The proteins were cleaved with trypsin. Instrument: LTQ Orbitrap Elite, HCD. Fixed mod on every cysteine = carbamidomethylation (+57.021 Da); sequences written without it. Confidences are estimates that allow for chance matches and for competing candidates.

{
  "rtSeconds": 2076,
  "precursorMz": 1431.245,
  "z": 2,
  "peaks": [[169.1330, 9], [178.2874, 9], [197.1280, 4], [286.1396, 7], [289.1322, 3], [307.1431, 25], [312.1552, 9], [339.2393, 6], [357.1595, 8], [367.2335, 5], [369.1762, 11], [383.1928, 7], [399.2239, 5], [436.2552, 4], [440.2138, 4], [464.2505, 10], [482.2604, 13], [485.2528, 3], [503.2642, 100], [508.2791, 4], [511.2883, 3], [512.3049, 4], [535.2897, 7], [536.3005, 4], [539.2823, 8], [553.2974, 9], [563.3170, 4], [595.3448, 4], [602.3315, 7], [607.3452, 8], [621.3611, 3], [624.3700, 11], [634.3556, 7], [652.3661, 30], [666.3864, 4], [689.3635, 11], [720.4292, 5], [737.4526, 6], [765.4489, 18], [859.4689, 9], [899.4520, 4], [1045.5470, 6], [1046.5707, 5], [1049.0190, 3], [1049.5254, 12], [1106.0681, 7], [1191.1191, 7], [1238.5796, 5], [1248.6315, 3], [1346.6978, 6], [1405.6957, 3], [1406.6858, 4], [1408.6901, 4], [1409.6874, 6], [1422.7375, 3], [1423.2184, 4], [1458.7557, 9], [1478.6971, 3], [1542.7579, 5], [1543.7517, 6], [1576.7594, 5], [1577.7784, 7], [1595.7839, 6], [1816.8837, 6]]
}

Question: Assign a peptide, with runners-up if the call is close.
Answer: LGPVDAVLPALCLHCSLWGLSVPVCK
Match confidence: very high, 99%

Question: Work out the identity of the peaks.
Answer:
169.1330 internal-PV-CO
197.1280 internal-PV
286.1396 internal-VDA
289.1322 y(2)-H2O
307.1431 y(2)
312.1552 internal-PVD
339.2393 a(4)
357.1595 internal-PVC
367.2335 b(4)
369.1762 internal-GPVD
383.1928 internal-PVDA
399.2239 internal-DAVL
464.2505 b(5)-H2O
482.2604 b(5)
485.2528 y(4)-H2O
503.2642 y(4)
535.2897 b(6)-H2O
553.2974 b(6)
595.3448 internal-PVDAVL
602.3315 y(5)
624.3700 a(7)
634.3556 b(7)-H2O
652.3661 b(7)
689.3635 y(6)
737.4526 a(8)
765.4489 b(8)
859.4689 y(8)
1045.5470 y(9)
1049.0190 y(18)²⁺
1405.6957 y(12)
1422.7375 p-NH3²⁺
1542.7579 y(13)
1543.7517 y(13)+i

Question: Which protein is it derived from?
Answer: Tudor domain-containing protein 6 (Tdrd6, P61407), residues 1410 to 1435.

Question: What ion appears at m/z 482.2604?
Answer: The ion b(5) gives the peak at m/z 482.2604; it corresponds to the first 5 residues (LGPVD), charge 1+.

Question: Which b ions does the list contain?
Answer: b4, b5, b6, b7 and b8.

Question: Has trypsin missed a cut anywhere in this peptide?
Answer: Zero missed sites.